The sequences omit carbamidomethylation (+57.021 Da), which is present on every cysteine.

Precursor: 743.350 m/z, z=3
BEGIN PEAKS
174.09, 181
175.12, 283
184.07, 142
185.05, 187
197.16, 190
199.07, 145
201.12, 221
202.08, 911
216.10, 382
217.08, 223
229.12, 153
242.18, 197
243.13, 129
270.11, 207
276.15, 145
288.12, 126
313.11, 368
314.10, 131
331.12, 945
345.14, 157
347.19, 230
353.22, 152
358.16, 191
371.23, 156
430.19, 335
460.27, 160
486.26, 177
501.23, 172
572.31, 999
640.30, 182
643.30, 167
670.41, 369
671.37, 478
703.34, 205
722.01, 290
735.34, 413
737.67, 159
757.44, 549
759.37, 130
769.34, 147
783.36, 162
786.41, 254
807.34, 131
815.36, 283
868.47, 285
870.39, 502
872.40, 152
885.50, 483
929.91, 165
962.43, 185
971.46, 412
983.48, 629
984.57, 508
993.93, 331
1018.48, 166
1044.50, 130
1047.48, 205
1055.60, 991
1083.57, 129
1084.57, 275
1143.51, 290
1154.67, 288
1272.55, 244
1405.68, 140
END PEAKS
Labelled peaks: y(1) (175.12); y(5) (572.31); y(6) (671.37); y(7) (786.41); y(9) (1047.48); y(11)^2 (643.30); y(13)^2 (735.34); y(14)^2 (815.36); y(17)^2 (993.93); b(2) (242.18); b(3) (371.23); b(6) (759.37); b(9) (1044.50); y(9)-CH4SO (983.48); y(13)-CH4SO (1405.68); y(13)-CH4SO^2 (703.34); y(14)-CH4SO^2 (783.36); b(3)-H2O (353.22); precursor-CH4SO^3 (722.01); precursor-NH3^3 (737.67); internal LED (358.16)
Peptide call: KLEDICPSTHNM[+15.9949]DVPNVSR 98%
Molecular formula: C91H150N28O33S2; Bonds covered: 11 of 18; Protein's organism: Sparus aurata; Order not fixed by the main ion series: K1-L2, D4-I5, P7-S8, N11-M12, P15-S18
Another precursor seems to contribute: NSEVAVQSPILAEK, charge 2, m/z 742.90; its peaks: b(2) (202.08); y(2) (276.15); b(3) (331.12); y(3) (347.19); b(4) (430.19); y(4) (460.27); b(5) (501.23); y(6) (670.41); y(7) (757.44); y(8) (885.50); y(9) (984.57); y(10) (1055.60); y(11) (1154.67)

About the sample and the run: The biological material was derived from Sparus aurata. Conditions of this sample: material: skin mucus; treatment: hypoxia. Enzyme: trypsin. Instrument | Q Exactive.